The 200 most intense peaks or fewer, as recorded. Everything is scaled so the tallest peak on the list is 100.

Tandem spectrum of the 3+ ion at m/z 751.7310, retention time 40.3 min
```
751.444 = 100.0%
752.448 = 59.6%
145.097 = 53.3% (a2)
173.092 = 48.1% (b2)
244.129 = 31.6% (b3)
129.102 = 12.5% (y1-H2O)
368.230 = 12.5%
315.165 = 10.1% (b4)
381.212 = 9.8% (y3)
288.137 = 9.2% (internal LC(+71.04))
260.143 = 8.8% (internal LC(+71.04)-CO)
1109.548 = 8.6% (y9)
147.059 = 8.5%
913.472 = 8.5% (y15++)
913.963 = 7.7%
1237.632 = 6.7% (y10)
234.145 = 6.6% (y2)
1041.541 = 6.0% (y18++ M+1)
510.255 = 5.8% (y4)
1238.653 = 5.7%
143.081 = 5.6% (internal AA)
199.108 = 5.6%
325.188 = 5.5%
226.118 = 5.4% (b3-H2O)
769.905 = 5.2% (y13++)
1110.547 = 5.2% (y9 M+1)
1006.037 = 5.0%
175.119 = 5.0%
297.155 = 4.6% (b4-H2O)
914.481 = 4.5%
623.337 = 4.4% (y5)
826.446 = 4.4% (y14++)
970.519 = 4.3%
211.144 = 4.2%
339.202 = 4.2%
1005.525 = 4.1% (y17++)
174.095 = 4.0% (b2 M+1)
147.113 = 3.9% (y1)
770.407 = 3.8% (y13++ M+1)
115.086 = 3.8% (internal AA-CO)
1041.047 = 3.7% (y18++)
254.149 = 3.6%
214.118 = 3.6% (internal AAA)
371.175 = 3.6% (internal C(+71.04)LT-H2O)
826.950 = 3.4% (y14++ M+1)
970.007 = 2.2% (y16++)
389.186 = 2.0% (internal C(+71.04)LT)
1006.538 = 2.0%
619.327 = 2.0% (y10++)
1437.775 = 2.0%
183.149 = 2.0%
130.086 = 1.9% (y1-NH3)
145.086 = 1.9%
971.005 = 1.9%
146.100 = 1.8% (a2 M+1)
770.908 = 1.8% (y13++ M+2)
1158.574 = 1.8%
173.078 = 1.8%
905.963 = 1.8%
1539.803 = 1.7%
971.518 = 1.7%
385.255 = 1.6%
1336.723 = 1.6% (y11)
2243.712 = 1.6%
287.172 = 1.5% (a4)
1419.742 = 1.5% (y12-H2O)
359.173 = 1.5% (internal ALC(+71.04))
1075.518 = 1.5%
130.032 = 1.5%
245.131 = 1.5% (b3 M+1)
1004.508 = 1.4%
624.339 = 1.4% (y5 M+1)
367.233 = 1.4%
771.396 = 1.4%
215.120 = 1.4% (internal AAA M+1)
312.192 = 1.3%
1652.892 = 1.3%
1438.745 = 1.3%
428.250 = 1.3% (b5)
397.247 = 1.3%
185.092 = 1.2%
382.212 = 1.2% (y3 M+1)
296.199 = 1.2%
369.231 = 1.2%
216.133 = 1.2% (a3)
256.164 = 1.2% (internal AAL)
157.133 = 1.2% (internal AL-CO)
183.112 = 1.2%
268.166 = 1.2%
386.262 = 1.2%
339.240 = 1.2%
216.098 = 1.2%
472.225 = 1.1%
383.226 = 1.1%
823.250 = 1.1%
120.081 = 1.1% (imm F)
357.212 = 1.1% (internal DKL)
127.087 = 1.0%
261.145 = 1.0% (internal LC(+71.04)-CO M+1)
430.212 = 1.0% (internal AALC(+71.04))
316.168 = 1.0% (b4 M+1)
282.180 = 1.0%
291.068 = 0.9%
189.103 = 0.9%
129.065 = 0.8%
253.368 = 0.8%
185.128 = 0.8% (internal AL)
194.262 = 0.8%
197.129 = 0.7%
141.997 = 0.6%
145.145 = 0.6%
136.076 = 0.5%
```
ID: TAAALC(+71.04)LTTVKNEDKLEFSK (0.90)
Elemental formula: C98H165N25O33S
Monoisotopic mass: 2252.1722 Da
Precursor mass error: -0.5 ppm
Matched intensity: 53%
Cleavages seen: 14 of 19
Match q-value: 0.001
Stretches of unproven order: T1-A2, N12-K15

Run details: The sample is from Arabidopsis thaliana. Conditions of this sample: material: seedlings, 3 days old; strain: Col-0; genotype: pACTIN2::FLAG-eL18y transgenic; extract: anti-FLAG immunoprecipitate; method: in-gel digest, nanoLC-MS/MS Q Exactive. Peptides were produced with trypsin as the protease. Fragment ions were generated by HCD.